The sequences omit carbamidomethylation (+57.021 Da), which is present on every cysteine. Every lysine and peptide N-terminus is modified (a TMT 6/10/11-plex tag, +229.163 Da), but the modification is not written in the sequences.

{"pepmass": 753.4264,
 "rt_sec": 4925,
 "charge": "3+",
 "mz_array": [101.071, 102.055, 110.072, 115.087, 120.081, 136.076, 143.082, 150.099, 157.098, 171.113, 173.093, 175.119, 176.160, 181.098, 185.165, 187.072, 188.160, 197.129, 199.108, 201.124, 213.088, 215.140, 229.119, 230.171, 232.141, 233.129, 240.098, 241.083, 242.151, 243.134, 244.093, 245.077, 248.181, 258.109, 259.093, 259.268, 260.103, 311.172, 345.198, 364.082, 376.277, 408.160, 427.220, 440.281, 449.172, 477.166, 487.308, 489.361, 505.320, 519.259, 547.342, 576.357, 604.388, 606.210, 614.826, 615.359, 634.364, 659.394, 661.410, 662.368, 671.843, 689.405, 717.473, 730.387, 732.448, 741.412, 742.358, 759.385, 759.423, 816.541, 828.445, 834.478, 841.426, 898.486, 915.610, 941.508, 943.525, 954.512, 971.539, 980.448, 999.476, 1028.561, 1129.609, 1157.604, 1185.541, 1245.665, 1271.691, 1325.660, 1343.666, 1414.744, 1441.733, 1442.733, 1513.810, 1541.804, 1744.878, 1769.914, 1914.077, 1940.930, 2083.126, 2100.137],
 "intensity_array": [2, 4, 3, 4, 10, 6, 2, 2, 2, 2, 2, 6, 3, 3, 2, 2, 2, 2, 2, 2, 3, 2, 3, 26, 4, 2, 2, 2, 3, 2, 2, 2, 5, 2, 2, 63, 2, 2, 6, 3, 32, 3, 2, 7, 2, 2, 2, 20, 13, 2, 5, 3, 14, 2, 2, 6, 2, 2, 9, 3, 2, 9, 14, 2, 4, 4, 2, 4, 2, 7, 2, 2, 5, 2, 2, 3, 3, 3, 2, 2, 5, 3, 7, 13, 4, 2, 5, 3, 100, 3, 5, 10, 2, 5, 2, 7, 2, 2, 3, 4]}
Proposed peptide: N(deam)REEVLGEADVVLDIK
Assignment confidence: very strong
Not ruled out: none close
Modifications: deamidation on N1
Monoisotopic mass: 2257.2571 Da
Bond coverage: 12 of 15
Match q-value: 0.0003
Protein match: Probable N-acetyl-alpha-D-glucosaminyl L-malate deacetylase 2 (bshB2, O31857)
Measured neutral mass: 2257.257 Da
Residues the ladder does not order: R2-E4, V5-L6
Matched peaks:
376.277  y(1)
489.361  y(2)
604.388  y(3)
717.473  y(4)
816.541  y(5)
915.610  y(6)
1914.077  y(15)
345.198  b(1)
759.385  b(4)
971.539  b(6)
1028.561  b(7)
1157.604  b(8)
614.826  b(9)(2+)
1343.666  b(10)
1442.733  b(11)
1541.804  b(12)
1769.914  b(14)
242.151  b(2)-H2O(2+)
742.358  b(4)-NH3
841.426  b(5)-NH3
954.512  b(6)-NH3
1325.660  b(10)-H2O
1129.609  a(8)
1414.744  a(11)
1513.810  a(12)
171.113  internal LG
187.072  internal GE
201.124  internal EV-CO
229.119  internal EV
240.098  internal GEA-H2O
241.083  internal EE-H2O
258.109  internal GEA
259.093  internal EE
102.055  immonium E
230.171  intact tag

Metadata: The biological material was derived from Bacillus subtilis PY79. Peptides were produced with trypsin as the protease. Mass spectrometer: Orbitrap Fusion.